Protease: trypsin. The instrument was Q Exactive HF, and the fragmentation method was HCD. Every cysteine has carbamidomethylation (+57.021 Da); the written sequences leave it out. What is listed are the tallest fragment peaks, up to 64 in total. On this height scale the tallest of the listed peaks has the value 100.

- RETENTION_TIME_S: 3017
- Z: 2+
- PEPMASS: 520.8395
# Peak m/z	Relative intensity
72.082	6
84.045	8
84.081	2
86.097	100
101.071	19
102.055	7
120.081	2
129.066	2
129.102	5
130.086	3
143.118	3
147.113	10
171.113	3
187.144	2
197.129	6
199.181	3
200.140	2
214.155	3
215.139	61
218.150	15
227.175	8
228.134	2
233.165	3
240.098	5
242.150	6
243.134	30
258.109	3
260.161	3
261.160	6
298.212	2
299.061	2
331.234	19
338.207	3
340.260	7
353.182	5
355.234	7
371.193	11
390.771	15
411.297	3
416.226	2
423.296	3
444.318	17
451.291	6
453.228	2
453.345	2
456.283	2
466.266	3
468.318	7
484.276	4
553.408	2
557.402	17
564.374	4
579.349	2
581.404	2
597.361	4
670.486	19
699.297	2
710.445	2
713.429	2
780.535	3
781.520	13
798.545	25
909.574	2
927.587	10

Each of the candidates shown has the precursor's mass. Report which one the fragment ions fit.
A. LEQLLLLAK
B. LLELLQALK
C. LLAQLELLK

The answer is A.

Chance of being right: 0.99
Assigned peaks: 147.113: y1, 218.150: y2, 331.234: y3, 444.318: y4, 557.402: y5, 670.486: y6, 798.545: y7, 927.587: y8, 243.134: b2, 371.193: b3, 484.276: b4, 597.361: b5, 710.445: b6, 129.102: y1-H2O, 130.086: y1-NH3, 200.140: y2-H2O, 781.520: y7-NH3, 909.574: y8-H2O, 353.182: b3-H2O, 466.266: b4-H2O, 579.349: b5-H2O, 215.139: a2, 456.283: a4, 199.181: int LL-CO, 214.155: int QL-CO, 227.175: int LL, 240.098: int EQ-H2O, 242.150: int QL, 258.109: int EQ, 298.212: int LLA, 340.260: int LLL, 355.234: int QLL, 411.297: int LLLA, 453.345: int LLLL, 468.318: int QLLL, 84.045: immonium E-H2O, 84.081: immonium K-NH3, 86.097: immonium L/I, 101.071: immonium Q, 102.055: immonium E